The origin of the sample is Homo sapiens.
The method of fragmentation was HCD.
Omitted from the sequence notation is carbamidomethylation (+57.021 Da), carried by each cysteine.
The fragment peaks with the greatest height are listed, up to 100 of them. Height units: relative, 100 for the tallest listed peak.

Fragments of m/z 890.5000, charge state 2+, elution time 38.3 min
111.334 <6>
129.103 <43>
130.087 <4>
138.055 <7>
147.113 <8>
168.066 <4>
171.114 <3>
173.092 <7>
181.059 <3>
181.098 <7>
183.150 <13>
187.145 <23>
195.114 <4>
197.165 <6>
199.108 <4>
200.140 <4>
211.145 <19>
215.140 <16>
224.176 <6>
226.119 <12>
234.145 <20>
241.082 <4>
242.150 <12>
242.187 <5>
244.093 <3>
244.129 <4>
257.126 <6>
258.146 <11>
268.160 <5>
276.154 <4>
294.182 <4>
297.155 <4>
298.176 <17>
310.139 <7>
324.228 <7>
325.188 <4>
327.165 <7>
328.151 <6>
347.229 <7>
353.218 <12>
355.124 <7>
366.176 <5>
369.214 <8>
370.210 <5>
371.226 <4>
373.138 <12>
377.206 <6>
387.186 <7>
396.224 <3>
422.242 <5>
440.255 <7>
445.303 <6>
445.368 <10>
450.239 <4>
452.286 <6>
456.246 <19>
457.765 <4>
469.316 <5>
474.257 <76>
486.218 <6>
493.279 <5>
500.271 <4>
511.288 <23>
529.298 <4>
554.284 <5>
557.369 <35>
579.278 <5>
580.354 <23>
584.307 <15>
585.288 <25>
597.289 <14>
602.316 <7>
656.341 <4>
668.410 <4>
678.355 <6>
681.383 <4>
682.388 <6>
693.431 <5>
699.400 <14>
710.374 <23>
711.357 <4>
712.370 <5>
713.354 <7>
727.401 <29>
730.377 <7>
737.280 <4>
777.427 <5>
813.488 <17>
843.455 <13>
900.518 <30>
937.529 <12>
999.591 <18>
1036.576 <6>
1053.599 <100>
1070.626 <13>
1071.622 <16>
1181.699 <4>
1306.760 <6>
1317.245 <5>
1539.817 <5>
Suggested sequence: KLEENLPILQQPTEK, 99%
Mods: none | Share of listed intensity explained: 49% | Bonds covered: 11 of 14 | From protein: Perilipin-3 (PLIN3, O60664) | Residues: 102-116 | Observed mass: 1778.985 Da | Residues whose order the peaks leave open: K1-L2, N5-L6, P7-I8
Labelled peaks:
ion	m/z
y1	147.113
y2	276.154
y3	377.206
y4	474.257
y5	602.316
y6	730.377
y7	843.455
y9	1053.599
b2	242.187
b3	371.226
b4	500.271
b6	727.401
b8	937.529
b11	1306.760
y1-H2O	129.103
y1-NH3	130.087
y2-H2O	258.146
y4-H2O	456.246
y5-H2O	584.307
y5-NH3	585.288
y6-H2O	712.370
y6-NH3	713.354
y9-NH3	1036.576
b2-H2O	224.176
b3-H2O	353.218
b5-NH3	597.289
b6-NH3	710.374
internal PTE-H2O	310.139
internal LPI	324.228
internal NLP	325.188
internal QPT	327.165
internal PTE	328.151
internal EEN-H2O	355.124
internal LQQ	370.210
internal EEN	373.138
internal PILQ	452.286
internal LEEN	486.218